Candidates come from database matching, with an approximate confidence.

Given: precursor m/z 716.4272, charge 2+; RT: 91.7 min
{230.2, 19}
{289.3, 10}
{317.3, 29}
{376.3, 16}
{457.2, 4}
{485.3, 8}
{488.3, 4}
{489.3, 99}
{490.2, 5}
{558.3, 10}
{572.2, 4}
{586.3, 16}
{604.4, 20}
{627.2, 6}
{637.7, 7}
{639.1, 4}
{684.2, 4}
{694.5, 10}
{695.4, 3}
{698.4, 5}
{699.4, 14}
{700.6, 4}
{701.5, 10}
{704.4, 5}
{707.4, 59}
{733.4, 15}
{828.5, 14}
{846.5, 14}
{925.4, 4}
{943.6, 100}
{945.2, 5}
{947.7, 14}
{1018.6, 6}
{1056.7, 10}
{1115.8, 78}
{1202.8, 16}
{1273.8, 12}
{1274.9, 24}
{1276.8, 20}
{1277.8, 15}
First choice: [TMT6plex]-SPATLEDLK[TMT6plex]
Estimated confidence: confident
Theoretical neutral mass: 1430.8386 Da; Mass error: +0.8 ppm; Bonds covered: 8 of 8; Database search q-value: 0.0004; Protein match: Dynein-1-alpha heavy chain (PAPYR_6141, A0ABQ8UIC2); Position in protein: 1187-1195; Protein's organism: Paratrimastix pyriformis; Measured neutral mass: 1430.840 Da; Order not fixed by the main ion series: none
Ion assignments: 289.3: a1, 317.3: b1, 376.3: y1, 457.2: a3, 485.3: b3, 489.3: y2, 490.2: y2 isotope, 558.3: y8²⁺ or a4, 586.3: b4, 604.4: y3, 699.4: b5, 700.6: b5 isotope, 707.4: p-H2O²⁺, 733.4: y4, 828.5: b6, 846.5: y5, 925.4: b7-H2O, 943.6: b7, 947.7: y6, 1018.6: y7, 1056.7: b8, 1115.8: y8

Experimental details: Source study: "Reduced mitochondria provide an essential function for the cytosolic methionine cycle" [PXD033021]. Species: Paratrimastix pyriformis. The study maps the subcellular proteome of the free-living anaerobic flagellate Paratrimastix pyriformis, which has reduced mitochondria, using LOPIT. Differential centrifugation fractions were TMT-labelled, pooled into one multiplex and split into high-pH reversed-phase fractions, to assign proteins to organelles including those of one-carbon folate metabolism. Sample details: material: cells; tmt channels: differential centrifugation subcellular fractions (LOPIT). Proteins were cut into peptides with trypsin. Instrument = Orbitrap Fusion; fragmentation = CID. Fragments were measured at unit resolution, so match them within 0.5 m/z.